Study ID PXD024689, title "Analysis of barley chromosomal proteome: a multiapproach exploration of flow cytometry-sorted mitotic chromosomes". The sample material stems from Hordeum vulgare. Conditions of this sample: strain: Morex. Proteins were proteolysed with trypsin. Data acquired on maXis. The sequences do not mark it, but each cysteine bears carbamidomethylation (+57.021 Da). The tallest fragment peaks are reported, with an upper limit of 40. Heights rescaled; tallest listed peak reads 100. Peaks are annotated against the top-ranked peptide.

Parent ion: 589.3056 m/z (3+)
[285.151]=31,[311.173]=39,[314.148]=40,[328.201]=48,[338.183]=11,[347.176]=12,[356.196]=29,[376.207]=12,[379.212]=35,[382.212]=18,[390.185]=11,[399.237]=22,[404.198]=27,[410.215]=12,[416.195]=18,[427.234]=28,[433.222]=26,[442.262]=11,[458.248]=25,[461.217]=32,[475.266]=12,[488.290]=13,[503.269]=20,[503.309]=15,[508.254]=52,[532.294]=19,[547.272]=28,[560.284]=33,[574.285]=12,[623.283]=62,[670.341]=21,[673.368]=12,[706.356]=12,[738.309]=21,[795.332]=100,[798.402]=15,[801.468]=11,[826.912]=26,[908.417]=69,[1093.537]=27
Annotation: [(379.212, "y3"), (508.254, "y4"), (623.283, "y5"), (738.309, "y6"), (795.332, "y7"), (908.417, "y8"), (1093.537, "y10"), (547.272, "y10^2+"), (670.341, "y12^2+"), (798.402, "y16^2+"), (826.912, "y17^2+"), (356.196, "b5"), (427.234, "b6"), (673.368, "b8"), (338.183, "b5-18"), (328.201, "a5"), (399.237, "a6"), (347.176, "int GAAF")]
Assignment: LGGGAAFVGKLGDDEFGR
Certainty: secure, 99%
Modifications: none
Formula: C78H120N22O25
Calculated monoisotopic mass: 1764.8795 Da
Precursor mass error: +8.8 ppm
Bonds covered: 11 of 17